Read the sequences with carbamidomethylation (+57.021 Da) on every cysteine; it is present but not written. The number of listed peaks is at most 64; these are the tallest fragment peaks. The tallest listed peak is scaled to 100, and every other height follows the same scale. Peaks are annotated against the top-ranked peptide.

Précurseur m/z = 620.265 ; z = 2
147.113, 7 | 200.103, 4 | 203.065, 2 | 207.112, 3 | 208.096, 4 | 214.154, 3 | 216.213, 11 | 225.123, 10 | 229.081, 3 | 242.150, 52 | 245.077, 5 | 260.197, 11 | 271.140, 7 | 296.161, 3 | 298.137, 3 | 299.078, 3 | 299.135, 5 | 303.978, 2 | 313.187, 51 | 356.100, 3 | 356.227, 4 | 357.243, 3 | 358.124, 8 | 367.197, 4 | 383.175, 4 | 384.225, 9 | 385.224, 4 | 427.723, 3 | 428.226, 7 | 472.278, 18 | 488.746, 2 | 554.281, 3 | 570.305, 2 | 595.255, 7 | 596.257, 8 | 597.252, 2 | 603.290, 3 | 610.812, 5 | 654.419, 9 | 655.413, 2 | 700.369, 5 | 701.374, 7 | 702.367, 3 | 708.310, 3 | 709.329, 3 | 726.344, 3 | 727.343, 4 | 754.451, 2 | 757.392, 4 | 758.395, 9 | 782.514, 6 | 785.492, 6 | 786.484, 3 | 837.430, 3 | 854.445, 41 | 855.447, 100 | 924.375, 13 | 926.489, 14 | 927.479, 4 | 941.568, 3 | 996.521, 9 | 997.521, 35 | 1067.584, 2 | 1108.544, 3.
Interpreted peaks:
- y1+, 147.113
- b2+, 203.065
- b3-H2O+, 298.137
- y5+, 708.310
- y7+, 924.375
Putative IDs:
- DSLSEDEWMK | probable
Modified residues: none; Molecular formula: C52H78N12O21S; Matched intensity: 5%; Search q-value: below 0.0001; Species: Bos taurus; Measured neutral mass: 1238.515 Da; Order taken from the database: D1-S2, S4-E5, D6-M9
Further peaks fit a co-eluting peptide: LQAAPGPMPDLK/2 at m/z 619.33, with b2+ 242.150, y2+ 260.197, b3+ 313.187, b4+ 384.225, y4+ 472.278, y6+ 700.369, y7+ 757.392, y8+ 854.445, y10+ 996.521

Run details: The sample analysed here came from Bos taurus. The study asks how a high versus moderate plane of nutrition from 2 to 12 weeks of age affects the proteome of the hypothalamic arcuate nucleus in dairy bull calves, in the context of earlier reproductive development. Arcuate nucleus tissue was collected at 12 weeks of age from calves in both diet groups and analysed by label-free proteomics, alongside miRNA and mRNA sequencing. Experimental condition: material: hypothalamic arcuate nucleus. The proteins underwent trypsin digestion. Tandem mass spectra were obtained on Q Exactive HF by means of HCD fragmentation.